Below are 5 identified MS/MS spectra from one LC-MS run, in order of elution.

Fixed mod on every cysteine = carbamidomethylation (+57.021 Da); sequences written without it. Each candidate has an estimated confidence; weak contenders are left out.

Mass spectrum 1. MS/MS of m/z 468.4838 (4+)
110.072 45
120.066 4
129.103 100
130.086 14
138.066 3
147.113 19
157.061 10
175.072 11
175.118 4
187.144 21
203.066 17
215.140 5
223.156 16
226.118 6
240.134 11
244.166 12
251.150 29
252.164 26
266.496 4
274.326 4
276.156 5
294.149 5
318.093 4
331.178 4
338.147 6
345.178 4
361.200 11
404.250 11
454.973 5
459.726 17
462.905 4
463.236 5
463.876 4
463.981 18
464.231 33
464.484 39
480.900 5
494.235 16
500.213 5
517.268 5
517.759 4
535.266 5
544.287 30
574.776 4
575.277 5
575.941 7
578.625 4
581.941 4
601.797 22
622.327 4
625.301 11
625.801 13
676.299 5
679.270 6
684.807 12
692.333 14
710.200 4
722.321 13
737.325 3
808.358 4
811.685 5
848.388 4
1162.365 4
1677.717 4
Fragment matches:
  147.113 y1
  276.156 y2
  404.250 y3
  252.164 y4^2
  517.268 y9^2
  345.178 y9^3
  574.776 y10^2
  625.301 y11^2
  578.625 y15^3
  251.150 b2
  494.235 b4
  622.327 b5
  684.807 b12^2
  129.103 y1-H2O
  130.086 y1-NH3
  361.200 b3-H2O
  676.299 b12-NH3^2
  223.156 a2
  463.981 precursor-H2O^4
  464.231 precursor-NH3^4
  110.072 immonium H
  464.484 precursor-NH3^4+i
  575.277 y10^2+i
  625.801 y11^2+i
Suggested sequence: HLQDKTDGKDDDVKEK
Confidence: 0.99
Alternatives: nothing close
Protein: Pre-mRNA cleavage complex 2 protein Pcf11 (PCF11, O94913) | Measured neutral mass: 1869.906 Da

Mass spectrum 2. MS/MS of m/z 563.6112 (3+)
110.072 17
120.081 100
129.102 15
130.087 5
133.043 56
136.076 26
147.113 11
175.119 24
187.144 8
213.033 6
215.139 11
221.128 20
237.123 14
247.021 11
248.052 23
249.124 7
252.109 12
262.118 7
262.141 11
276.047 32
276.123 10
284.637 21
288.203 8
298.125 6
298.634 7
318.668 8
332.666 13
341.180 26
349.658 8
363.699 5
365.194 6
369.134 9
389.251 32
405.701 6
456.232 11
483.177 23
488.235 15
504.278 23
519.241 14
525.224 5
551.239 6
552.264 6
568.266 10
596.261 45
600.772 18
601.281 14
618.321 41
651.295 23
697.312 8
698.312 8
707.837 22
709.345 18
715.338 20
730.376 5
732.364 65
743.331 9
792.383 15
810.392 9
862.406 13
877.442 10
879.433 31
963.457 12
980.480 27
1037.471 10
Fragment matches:
  175.119 y1
  288.203 y2
  389.251 y3
  504.278 y4
  618.321 y5
  732.364 y6
  879.433 y7
  980.480 y8
  369.134 b3
  483.177 b4
  596.261 b5
  298.634 b5^2
  709.345 b6
  810.392 b7
  405.701 b7^2
  715.338 y6-NH3
  862.406 y7-NH3
  963.457 y8-NH3
  792.383 b7-H2O
  568.266 a5
  187.144 internal LT-CO
  215.139 internal LT
  221.128 internal TF-CO
  249.124 internal TF
  252.109 internal HN
  262.118 internal FN
  365.194 internal HNL
  525.224 internal CHNL
  110.072 immonium H
  120.081 immonium F
  133.043 immonium C(cam)
Suggested sequence: ACHNLLTFNNDTLR
Confidence: 0.99
Alternatives: nothing close
Protein: Activating molecule in BECN1-regulated autophagy protein 1 (AMBRA1, Q9C0C7) | Measured neutral mass: 1687.812 Da

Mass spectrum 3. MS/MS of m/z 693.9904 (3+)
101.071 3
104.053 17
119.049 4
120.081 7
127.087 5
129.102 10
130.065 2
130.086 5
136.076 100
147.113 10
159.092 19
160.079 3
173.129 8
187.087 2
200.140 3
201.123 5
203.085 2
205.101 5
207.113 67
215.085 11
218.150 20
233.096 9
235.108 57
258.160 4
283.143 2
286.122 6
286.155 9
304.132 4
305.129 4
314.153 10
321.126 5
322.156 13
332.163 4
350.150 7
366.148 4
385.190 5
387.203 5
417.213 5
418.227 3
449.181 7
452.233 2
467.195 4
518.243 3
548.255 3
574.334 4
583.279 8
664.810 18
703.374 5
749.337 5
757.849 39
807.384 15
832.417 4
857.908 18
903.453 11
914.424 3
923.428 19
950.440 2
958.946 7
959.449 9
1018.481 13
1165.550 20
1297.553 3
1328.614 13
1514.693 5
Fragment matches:
  147.113 y1
  218.150 y2
  418.227 y4
  574.334 y5
  703.374 y6
  832.417 y7
  903.453 y8
  452.233 y8^2
  1018.481 y9
  1165.550 y10
  583.279 y10^2
  1328.614 y11
  664.810 y11^2
  1514.693 y12
  757.849 y12^2
  807.384 y13^2
  857.908 y14^2
  923.428 y15^2
  958.946 y16^2
  235.108 b2
  366.148 b3
  467.195 b4
  129.102 y1-H2O
  130.086 y1-NH3
  200.140 y2-H2O
  201.123 y2-NH3
  749.337 y12-NH3^2
  914.424 y15-H2O^2
  950.440 y16-NH3^2
  449.181 b4-H2O
  548.255 b5-H2O
  207.113 a2
  203.085 internal AM
  205.101 internal MT-CO
  215.085 internal MT-H2O
  233.096 internal MT
  258.160 internal VW-CO
  286.122 internal AMT-H2O
  286.155 internal VW
  304.132 internal AMT
  314.153 internal MTV-H2O
  322.156 internal WY-CO
  332.163 internal MTV
  350.150 internal WY
  387.203 internal TVW
  518.243 internal MTVW
  104.053 immonium M
  120.081 immonium F
  136.076 immonium Y
  159.092 immonium W
  959.449 y16^2+i
Suggested sequence: YAMTVWYFDAEERAEAK
Confidence: 0.99
Alternatives: nothing close
Protein: Prolyl hydroxylase EGLN3 (EGLN3, Q9H6Z9) | Measured neutral mass: 2078.949 Da

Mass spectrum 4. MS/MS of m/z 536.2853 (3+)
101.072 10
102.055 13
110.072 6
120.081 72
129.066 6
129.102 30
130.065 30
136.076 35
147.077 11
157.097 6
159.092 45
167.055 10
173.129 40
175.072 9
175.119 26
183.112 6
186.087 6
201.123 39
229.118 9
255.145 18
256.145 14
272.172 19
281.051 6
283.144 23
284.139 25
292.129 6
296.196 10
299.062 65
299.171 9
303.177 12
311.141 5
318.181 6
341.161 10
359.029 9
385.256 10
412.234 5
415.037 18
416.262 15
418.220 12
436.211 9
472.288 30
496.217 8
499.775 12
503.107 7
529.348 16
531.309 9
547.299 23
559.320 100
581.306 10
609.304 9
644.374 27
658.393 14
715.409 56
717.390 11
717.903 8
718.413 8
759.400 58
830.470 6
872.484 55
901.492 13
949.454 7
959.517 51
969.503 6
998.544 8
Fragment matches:
  175.119 y1
  272.172 y2
  385.256 y3
  472.288 y4
  559.320 y5
  658.393 y6
  715.409 y7
  901.492 y8
  998.544 y9
  499.775 y9^2
  311.141 b2
  496.217 b4
  609.304 b5
  949.454 b8
  255.145 y2-NH3
  283.144 a2
  581.306 a5
  129.102 internal GV-CO
  147.077 internal SS-CO
  157.097 internal GV
  173.129 internal SL-CO
  175.072 internal SS
  183.112 internal SL-H2O
  186.087 internal QG
  201.123 internal SL
  256.145 internal PW-CO
  284.139 internal PW
  292.129 internal YQ
  299.171 internal QGL
  341.161 internal PWG
  101.072 immonium Q
  120.081 immonium F
  136.076 immonium Y
  159.092 immonium W
Suggested sequence: FYQGLPWGVSSLPR
Confidence: 0.99
Alternatives: nothing close
Protein: APC membrane recruitment protein 1 (AMER1, Q5JTC6) | Measured neutral mass: 1605.834 Da

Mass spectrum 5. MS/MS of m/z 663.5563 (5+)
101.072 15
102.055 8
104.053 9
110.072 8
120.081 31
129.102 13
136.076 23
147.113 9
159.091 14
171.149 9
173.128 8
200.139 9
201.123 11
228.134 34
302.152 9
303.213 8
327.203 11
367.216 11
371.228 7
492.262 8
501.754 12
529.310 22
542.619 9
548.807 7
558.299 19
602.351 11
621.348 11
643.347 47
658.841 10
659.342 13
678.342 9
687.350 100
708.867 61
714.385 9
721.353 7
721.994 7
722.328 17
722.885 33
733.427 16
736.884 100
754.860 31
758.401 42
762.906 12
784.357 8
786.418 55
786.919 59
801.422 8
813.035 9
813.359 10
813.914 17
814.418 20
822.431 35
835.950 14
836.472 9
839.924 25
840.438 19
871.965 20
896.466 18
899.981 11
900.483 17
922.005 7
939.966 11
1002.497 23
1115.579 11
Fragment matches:
  147.113 y1
  303.213 y2
  529.310 y4
  714.385 y6
  801.422 y7
  1002.497 y9
  501.754 y9^2
  1115.579 y10
  558.299 y10^2
  643.347 y12^2
  708.867 y13^2
  758.401 y14^2
  822.431 y15^2
  871.965 y16^2
  621.348 b5
  900.483 b8
  658.841 b12^2
  687.350 b13^2
  736.884 b14^2
  786.418 b15^2
  835.950 b16^2
  899.981 b17^2
  129.102 y1-H2O
  813.914 y15-NH3^2
  492.262 b9-H2O^2
  548.807 b10-H2O^2
  678.342 b13-H2O^2
  173.128 internal LS-CO
  200.139 internal VQ-CO
  201.123 internal LS
  228.134 internal VQ
  302.152 internal MGL
  327.203 internal VVQ
  371.228 internal GLLS
  101.072 immonium Q
  102.055 immonium E
  104.053 immonium M
  110.072 immonium H
  659.342 b12^2+i
  786.919 b15^2+i
  814.418 y15-NH3^2+i
Suggested sequence: IRHVDAHATLSDGVVVQVMGLLSNSGQPERK
Confidence: 0.99
Alternatives: nothing close
Protein: Ras GTPase-activating protein-binding protein 2 (G3BP2, Q9UN86) | Measured neutral mass: 3312.745 Da

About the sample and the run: Material from Homo sapiens was analysed. Recorded for this sample: strain: HEK293T; medium: DMEM with 10% fetal calf serum and 2 mM glutamine; method: Q Exactive, HCD, label-free. Digestion was done with trypsin. Spectra were acquired by HCD fragmentation.